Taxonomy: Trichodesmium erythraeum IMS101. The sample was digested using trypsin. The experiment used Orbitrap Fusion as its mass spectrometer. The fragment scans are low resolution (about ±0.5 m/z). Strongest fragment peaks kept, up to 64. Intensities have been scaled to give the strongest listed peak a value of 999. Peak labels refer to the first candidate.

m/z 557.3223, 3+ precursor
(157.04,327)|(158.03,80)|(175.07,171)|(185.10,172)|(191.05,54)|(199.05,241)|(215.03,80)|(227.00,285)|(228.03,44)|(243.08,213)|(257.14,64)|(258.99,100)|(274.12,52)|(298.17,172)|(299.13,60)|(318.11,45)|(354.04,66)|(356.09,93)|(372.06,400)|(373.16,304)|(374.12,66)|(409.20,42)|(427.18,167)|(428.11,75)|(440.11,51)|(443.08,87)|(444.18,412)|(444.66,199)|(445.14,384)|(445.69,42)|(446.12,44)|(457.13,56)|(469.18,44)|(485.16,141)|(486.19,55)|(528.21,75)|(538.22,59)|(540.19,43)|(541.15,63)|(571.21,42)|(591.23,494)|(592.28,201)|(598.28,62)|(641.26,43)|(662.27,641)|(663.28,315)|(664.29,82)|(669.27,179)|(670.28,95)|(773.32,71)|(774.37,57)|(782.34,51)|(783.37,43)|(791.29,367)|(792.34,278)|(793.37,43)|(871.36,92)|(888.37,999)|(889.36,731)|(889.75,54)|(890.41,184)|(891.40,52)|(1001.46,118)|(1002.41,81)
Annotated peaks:
mz,ion
157.04,a2 or y1-H2O
175.07,y1
185.10,b2
257.14,y2-NH3
274.12,y2
298.17,b3
356.09,y3-NH3
373.16,y3
374.12,y3 isotope
409.20,b4-H2O
427.18,b4
440.11,b8++
444.18,y4
444.66,y8++
528.21,a5
538.22,b5-H2O
540.19,b10++
591.23,y5
592.28,y5 isotope
662.27,y6
663.28,y6 isotope
669.27,b6
670.28,b6 isotope
773.32,y7-H2O
782.34,b7
791.29,y7
871.36,y8-NH3
888.37,y8
889.36,y8 isotope
1001.46,y9
1002.41,y9 isotope
Best candidate: AILEEILPEAFAVVR (confidence 99%)
Formula: C78H128N18O22 | Calculated mass: 1668.9451 Da | Precursor error: +0.0 ppm | Protein match: Protein translocase subunit SecA (secA, Q10VW7) | Location: 61-75 | Residues whose order the peaks leave open: A1-I2, E5-I6